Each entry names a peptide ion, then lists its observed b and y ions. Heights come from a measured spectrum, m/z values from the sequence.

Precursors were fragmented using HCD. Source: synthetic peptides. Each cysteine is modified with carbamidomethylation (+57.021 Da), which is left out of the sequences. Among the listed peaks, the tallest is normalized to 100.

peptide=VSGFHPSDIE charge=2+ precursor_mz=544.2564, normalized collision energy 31
148.060	100	y1
187.108	19	b2
244.129	1	b3
261.145	10	y2
414.188	11	b8^2
528.257	23	b5
560.256	17	y5
697.315	4	y6
712.341	2	b7
827.368	59	b8
901.405	19	y8
940.452	27	b9
988.437	33	y9

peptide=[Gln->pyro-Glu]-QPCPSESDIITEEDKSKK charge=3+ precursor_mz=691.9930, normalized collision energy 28
147.113	5	y1
209.092	8	b2
362.240	2	y3
369.123	55	b3
482.751	2	y8^2
490.335	3	y4
539.293	3	y9^2
553.208	1	b5
595.835	1	y10^2
605.362	1	y5
653.348	2	y11^2
696.864	14	y12^2
734.404	2	y6
761.386	9	y13^2
804.902	14	y14^2
853.428	100	y15^2
863.447	3	y7
933.443	13	y16^2
964.495	10	y8
1077.579	5	y9
1190.663	2	y10

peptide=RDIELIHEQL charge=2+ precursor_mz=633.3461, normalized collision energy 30
132.102	3	y1
260.160	12	y2
272.135	6	b2
385.219	2	b3
389.203	7	y3
439.248	64	b7^2
503.769	96	b8^2
514.262	9	b4
526.262	38	y4
567.799	100	b9^2
627.346	21	b5
639.346	5	y5
740.430	73	b6
752.430	3	y6
877.489	43	b7
1006.532	26	b8

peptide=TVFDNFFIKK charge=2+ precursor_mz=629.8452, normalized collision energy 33
147.113	17	y1
201.123	39	b2
275.208	22	y2
388.292	12	y3
456.253	3	y7^2
529.787	24	y8^2
535.360	15	y4
579.321	2	y9^2
682.429	8	y5
796.472	17	y6
911.499	27	y7
1058.567	100	y8

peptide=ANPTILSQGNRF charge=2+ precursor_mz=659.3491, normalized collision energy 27
186.087	12	b2
283.140	1	b3
322.187	1	y2
384.188	5	b4
436.230	2	y3
493.252	12	y4
497.272	4	b5
566.809	100	y10^2
610.356	4	b6
621.310	11	y5
623.831	1	y11^2
708.342	45	y6
821.426	53	y7
934.510	20	y8
1035.558	9	y9
1132.611	20	y10

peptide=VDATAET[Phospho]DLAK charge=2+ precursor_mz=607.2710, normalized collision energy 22
147.113	15	y1
215.103	86	b2
218.150	13	y2
286.140	50	b3
331.234	4	y3
387.187	22	b4
446.261	6	y4
458.225	14	b5
464.705	7	y8^2
500.223	57	y9^2
557.737	8	y10^2
587.267	6	b6
627.275	13	y5
756.318	43	y6
827.355	100	y7
883.308	4	b8
928.402	84	y8
996.392	4	b9
999.439	89	y9
1067.429	5	b10
1114.466	46	y10

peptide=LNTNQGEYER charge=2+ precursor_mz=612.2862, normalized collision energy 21
175.119	12	y1
228.134	82	b2
304.162	15	y2
329.182	25	b3
443.225	16	b4
448.199	3	y7^2
467.225	34	y3
498.723	42	y8^2
555.744	35	y9^2
571.283	26	b5
596.267	12	y4
628.305	1	b6
653.289	100	y5
757.348	7	b7
781.348	36	y6
895.390	40	y7
920.411	3	b8
996.438	92	y8
1049.453	4	b9
1110.481	8	y9

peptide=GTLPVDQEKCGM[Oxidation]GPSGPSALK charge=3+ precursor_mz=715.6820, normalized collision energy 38
147.113	72	y1
159.076	33	b2
260.197	56	y2
272.160	5	b3
331.234	28	y3
369.213	9	b4
378.716	10	y8^2
418.266	13	y4
515.319	56	y5
572.340	68	y6
589.271	3	y12^2
653.318	15	y13^2
659.372	37	y7
717.839	7	y14^2
756.425	68	y8
781.869	5	y15^2
813.446	100	y9
839.382	19	y16^2
888.916	7	y17^2
937.443	8	y18^2
960.482	7	y10
1017.503	26	y11
1177.534	27	y12
1305.629	7	y13
1434.672	4	y14

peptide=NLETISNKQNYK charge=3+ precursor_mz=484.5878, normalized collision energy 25
147.113	2	y1
228.134	12	b2
310.176	1	y2
357.177	2	b3
397.711	2	y6^2
424.219	2	y3
441.227	13	y7^2
497.769	9	y8^2
548.293	35	y9^2
552.278	3	y4
612.815	100	y10^2
669.357	17	y11^2
680.373	1	y5
794.416	1	y6
881.448	6	y7
994.532	1	y8

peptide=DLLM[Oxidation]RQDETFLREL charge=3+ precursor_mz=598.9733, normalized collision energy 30
132.102	4	y1
229.118	44	b2
339.203	9	y5^2
342.202	9	b3
387.202	4	b6^2
389.727	5	y6^2
417.246	14	y3
444.716	4	b7^2
509.237	4	b8^2
530.330	38	y4
645.339	9	b5
653.841	20	y10^2
677.398	42	y5
727.359	67	y11^2
778.446	42	y6
783.901	100	y12^2
840.443	4	y13^2
888.424	9	b7
907.488	14	y7
1017.467	7	b8
1022.515	7	y8
1118.515	5	b9
1150.574	4	y9

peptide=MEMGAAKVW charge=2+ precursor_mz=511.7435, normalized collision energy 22
205.097	26	y1
261.090	100	b2
304.166	5	y2
381.702	19	y7^2
392.131	12	b3
432.261	4	y3
446.223	4	y8^2
503.298	7	y4
520.189	4	b5
574.335	8	y5
591.227	5	b6
631.356	49	y6
719.321	4	b7
762.397	100	y7
818.390	27	b8
891.439	19	y8

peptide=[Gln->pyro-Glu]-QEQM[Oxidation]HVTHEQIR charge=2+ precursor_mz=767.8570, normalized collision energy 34
175.119	17	y1
241.082	5	b2
288.203	5	y2
369.140	28	b3
416.262	15	y3
441.743	2	y7^2
510.273	22	y8^2
516.176	7	b4
545.304	18	y4
560.230	1	b9^2
583.790	3	y9^2
624.259	2	b10^2
653.235	18	b5
682.363	37	y5
752.303	7	b6
783.411	100	y6
853.351	3	b7
882.479	46	y7
990.410	1	b8
1019.538	21	y8
1119.452	1	b9
1166.573	1	y9
1247.511	1	b10

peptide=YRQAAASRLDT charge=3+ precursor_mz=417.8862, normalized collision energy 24
120.066	19	y1
224.619	15	b3^2
235.092	4	y2
260.137	40	b4^2
295.656	24	b5^2
296.158	7	y5^2
320.172	7	b2
331.174	4	b6^2
331.677	10	y6^2
367.196	2	y7^2
448.230	37	b3
452.741	12	b8^2
504.278	7	y4
509.283	6	b9^2
519.267	70	b4
544.794	6	y10^2
566.797	51	b10^2
590.305	37	b5
591.310	72	y5
661.342	4	b6
662.347	100	y6
733.384	15	y7

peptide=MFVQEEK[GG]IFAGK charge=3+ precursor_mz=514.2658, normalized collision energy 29
147.113	22	y1
204.134	61	y2
275.171	67	y3
279.116	70	b2
378.185	15	b3
389.235	9	y6^2
422.240	100	y4
453.756	5	y7^2
506.243	6	b4
518.277	8	y8^2
535.324	62	y5
582.306	30	y9^2
631.841	76	y10^2
635.286	9	b5
705.375	51	y11^2
764.328	8	b6
777.462	26	y6
906.504	29	y7
1035.547	68	y8
1163.605	23	y9